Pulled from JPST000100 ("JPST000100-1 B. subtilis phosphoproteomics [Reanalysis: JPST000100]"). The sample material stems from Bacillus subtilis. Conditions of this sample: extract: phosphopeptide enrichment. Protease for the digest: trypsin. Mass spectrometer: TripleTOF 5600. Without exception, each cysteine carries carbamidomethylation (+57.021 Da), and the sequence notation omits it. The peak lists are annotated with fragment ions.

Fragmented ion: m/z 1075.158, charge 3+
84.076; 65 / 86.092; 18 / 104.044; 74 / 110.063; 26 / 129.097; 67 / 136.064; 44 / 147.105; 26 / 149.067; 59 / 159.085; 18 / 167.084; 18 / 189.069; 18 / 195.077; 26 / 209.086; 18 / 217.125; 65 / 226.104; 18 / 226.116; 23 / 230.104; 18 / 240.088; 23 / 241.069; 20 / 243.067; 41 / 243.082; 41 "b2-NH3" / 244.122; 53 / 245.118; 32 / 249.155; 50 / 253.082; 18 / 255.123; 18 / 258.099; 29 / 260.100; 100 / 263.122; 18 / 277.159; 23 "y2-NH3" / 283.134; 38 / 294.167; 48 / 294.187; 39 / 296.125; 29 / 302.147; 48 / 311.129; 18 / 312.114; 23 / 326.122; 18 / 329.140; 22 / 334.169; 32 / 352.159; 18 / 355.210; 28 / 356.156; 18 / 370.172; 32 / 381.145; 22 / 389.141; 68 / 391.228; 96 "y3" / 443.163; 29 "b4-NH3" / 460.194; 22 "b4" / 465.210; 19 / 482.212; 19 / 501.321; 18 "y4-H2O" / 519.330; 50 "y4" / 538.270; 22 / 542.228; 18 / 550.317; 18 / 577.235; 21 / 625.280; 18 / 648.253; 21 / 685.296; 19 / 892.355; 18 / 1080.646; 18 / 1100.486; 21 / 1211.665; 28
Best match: MQEASNGKDTM(+15.99)TGHWEIMGLY(+79.97)IDKPFK
Confidence: 15%
Lower-ranked matches: MQEAS(+79.97)NGKDTM(+15.99)TGHWEIMGLYIDKPFK [10%]; MQEASNGKDT(+79.97)M(+15.99)TGHWEIMGLYIDKPFK [10%]; MQEAS(+79.97)NGKDTMTGHWEIM(+15.99)GLYIDKPFK [10%]; another sequence or form [55%]